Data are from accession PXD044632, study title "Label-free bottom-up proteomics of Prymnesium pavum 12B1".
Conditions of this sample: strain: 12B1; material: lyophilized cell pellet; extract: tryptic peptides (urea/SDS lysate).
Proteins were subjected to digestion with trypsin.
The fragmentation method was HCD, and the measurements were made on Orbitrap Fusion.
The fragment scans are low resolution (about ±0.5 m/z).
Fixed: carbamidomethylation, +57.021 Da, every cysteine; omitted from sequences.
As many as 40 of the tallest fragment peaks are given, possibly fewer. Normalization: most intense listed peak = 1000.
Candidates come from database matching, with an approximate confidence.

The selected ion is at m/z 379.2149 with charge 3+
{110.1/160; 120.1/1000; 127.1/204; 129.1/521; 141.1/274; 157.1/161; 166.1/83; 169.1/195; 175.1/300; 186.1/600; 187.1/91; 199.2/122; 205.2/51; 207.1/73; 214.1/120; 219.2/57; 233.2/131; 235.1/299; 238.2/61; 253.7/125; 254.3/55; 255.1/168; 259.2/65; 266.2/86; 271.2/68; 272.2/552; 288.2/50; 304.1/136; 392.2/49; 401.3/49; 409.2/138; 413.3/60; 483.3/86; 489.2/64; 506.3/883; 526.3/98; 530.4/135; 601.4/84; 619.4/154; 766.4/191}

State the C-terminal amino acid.
R, that is, arginine.

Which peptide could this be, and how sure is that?
NVGVFLPHPR
Confidence: very strong

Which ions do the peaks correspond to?
m/z 110.1: imm. H
m/z 120.1: imm. F
m/z 157.1: y1-H2O
m/z 175.1: y1
m/z 186.1: a2
m/z 205.2: y3++
m/z 207.1: y5+++
m/z 214.1: b2
m/z 253.7: y4++
m/z 255.1: y2-NH3
m/z 259.2: b5++
m/z 271.2: b3
m/z 272.2: y2
m/z 392.2: y3-NH3
m/z 409.2: y3
m/z 506.3: y4
m/z 619.4: y5
m/z 766.4: y6

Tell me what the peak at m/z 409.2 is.
The annotation at m/z 409.2 is y3, which stands for the last 3 residues (HPR), charge 1+.

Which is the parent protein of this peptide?
Aldehyde-alcohol dehydrogenase (AB1Y20_021658, A0AB34JLU9), residues 131 to 140 (other genes whose proteins hold it: 3).

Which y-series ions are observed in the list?
y1, y2, y3, y4, y5 and y6.